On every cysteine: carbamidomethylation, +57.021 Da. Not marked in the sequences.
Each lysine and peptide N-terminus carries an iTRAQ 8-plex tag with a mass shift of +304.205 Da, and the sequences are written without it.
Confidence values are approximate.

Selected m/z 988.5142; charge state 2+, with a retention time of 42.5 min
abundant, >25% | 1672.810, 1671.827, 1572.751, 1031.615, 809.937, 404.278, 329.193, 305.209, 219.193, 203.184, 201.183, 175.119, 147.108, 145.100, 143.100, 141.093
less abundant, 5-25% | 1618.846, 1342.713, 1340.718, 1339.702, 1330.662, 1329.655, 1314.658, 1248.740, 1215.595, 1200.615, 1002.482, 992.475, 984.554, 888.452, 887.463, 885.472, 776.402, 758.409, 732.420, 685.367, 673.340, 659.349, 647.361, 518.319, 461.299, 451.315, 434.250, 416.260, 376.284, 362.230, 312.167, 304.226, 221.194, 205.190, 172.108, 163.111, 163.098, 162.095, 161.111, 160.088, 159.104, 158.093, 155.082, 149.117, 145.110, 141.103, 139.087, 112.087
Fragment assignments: 175.12 -> y1 +R, 329.19 -> y3 +PG, 885.47 -> y9, 1200.62 -> y12 +SEV, 1329.66 -> y13 +E, 1572.75 -> y16 +GGE, 404.28 -> b1 +V, 461.30 -> b2 +G, 518.32 -> b3 +G, 647.36 -> b4 +E, 776.40 -> b5 +E, 992.48 -> b7 +SE, 158.09 -> y1-NH3, 312.17 -> y3-NH3, 1330.66 -> b11-H2O, 376.28 -> a1, 112.09 -> R-NH3 immonium, 305.21 -> intact tag
Suggested sequence: VGGEESEVTVGGLEPGR
Reliability: 99%
Competing matches: nothing close
PTMs: only the fixed ones
Chemical formula: C76[13C]7H138N23[15N]O31
Calculated monoisotopic mass: 1975.0165 Da
Precursor mass error: -1.3 ppm
Bonds covered: 9 of 16
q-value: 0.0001
Organism: Homo sapiens
Stretches of unproven order: S6-E7, T9-E14, P15-G16

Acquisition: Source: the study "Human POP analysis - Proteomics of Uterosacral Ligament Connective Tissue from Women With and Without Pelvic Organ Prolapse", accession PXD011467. Sample: Homo sapiens. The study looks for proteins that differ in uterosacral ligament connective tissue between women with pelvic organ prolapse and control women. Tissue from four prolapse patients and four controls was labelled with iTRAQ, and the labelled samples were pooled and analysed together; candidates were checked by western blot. Sample details: material: uterosacral ligament connective tissue. The enzyme used for digestion was trypsin. The mass spectrometer used for acquisition was Q Exactive.